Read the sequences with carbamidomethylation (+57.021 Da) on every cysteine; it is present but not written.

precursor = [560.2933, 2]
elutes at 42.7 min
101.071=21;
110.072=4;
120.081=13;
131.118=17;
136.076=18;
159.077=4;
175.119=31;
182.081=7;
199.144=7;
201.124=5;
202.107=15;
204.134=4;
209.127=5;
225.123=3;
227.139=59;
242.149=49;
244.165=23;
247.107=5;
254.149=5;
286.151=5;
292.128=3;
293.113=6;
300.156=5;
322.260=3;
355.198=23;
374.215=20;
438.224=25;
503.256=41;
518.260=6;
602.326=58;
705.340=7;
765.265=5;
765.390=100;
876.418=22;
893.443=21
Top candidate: [Acetyl]-ALQYVEAQR, near certain, 99%
PTMs: acetylation on the N-terminus; Elemental formula: C49H78N14O16; Monoisotopic mass: 1118.5720 Da; Cleavages seen: 6 of 8; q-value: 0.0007; Source protein: 26S proteasome subunit RPN9b (Os01g0511300, Q7F6U6); Position in protein: 2-10; Measured neutral mass: 1118.572 Da
Fragment matches:
* 765.390 = y6
* 227.139 = b2
* 602.326 = y5
* 242.149 = int LQ
* 503.256 = y4
* 175.119 = y1
* 438.224 = y7-H2O 2+
* 355.198 = b3
* 876.418 = y7-NH3
* 893.443 = y7
* 101.071 = Q immonium
* 374.215 = y3
* 136.076 = Y immonium
* 199.144 = a2
* 518.260 = b4
* 286.151 = y2-NH3
* 300.156 = int VEA
* 209.127 = b2-H2O
* 292.128 = int QY

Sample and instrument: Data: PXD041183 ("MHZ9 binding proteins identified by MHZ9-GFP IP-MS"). Species of origin: Oryza sativa. Experimental condition: material: etiolated seedlings; treatment: ethylene; dose: 10 μL/L; time: 8 h ethylene, 2-day-old seedlings; extract: GFP-Trap immunoprecipitation. Proteolysis: trypsin. The measurements were made on Q Exactive.